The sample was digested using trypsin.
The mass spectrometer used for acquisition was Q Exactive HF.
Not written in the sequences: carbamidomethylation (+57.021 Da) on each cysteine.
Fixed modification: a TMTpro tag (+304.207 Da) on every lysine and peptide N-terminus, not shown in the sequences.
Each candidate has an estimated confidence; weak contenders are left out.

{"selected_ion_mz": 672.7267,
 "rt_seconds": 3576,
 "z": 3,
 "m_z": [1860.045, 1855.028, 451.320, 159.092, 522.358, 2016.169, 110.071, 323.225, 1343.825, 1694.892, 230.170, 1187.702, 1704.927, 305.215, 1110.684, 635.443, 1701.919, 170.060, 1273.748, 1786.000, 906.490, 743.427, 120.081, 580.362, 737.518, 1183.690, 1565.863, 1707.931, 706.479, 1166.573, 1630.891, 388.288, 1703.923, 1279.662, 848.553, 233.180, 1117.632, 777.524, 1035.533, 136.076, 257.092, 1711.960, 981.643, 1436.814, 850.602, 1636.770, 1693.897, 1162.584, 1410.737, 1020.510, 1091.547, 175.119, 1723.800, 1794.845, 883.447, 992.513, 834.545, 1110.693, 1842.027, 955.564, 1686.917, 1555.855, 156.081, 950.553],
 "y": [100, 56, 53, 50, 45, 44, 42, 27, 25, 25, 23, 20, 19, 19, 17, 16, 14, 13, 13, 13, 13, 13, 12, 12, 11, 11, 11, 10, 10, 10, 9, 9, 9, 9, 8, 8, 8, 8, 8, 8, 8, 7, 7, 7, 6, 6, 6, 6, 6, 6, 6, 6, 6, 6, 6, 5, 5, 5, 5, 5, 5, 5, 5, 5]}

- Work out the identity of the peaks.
  451.32 -> y1, 580.36 -> y2, 743.43 -> y3, 906.49 -> y4, 1035.53 -> y5, 1166.57 -> y6, 1279.66 -> y7, 737.52 -> b1, 850.60 -> b2, 981.64 -> b3, 1110.68 -> b4, 1273.75 -> b5, 1436.81 -> b6, 1565.86 -> b7, 2016.17 -> prec, 136.08 -> imm Y, 305.22 -> intact tag

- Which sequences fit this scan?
  KIMEYYEK
Confidence: near certain

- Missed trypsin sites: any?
  1; cleavage was missed after K1.

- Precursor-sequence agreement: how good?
  Theoretical m/z = 672.7267, thus error = 0.0 ppm.

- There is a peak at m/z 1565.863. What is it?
  m/z 1565.863, ion b7, the first 7 residues (KIMEYYE), charge 1+.